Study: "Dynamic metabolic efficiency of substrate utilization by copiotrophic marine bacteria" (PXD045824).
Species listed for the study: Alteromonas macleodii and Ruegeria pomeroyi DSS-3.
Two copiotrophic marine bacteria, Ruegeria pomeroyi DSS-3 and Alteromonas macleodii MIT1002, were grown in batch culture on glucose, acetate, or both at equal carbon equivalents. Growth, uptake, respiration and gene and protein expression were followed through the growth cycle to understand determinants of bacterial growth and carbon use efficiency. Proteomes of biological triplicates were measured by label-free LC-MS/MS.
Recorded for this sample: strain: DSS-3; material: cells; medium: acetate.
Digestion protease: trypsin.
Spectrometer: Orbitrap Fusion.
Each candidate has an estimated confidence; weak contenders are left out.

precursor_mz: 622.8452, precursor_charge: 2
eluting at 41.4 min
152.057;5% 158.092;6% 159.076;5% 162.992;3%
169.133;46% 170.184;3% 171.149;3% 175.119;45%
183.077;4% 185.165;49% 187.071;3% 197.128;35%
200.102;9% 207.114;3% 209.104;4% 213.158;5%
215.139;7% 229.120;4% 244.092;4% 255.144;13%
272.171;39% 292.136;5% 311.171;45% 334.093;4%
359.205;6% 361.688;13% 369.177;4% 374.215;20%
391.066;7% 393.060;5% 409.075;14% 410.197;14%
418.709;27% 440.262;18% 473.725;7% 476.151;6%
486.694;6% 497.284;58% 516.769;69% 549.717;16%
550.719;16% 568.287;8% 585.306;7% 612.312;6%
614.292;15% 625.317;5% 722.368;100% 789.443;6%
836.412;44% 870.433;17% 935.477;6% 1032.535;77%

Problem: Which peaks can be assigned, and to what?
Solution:
  175.12 y1
  568.29 y5
  625.32 y6
  722.37 y7
  361.69 y7 2+
  836.41 y8
  418.71 y8 2+
  935.48 y9
  1032.54 y10
  516.77 y10 2+
  213.16 b2
  158.09 y1-NH3
  410.20 y8-NH3 2+
  185.17 a2
  169.13 int PV-CO
  197.13 int PV
  209.10 int HA
  311.17 int PVN

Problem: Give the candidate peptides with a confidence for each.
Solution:
- VIPVNPGHAGQR (confidence 0.99)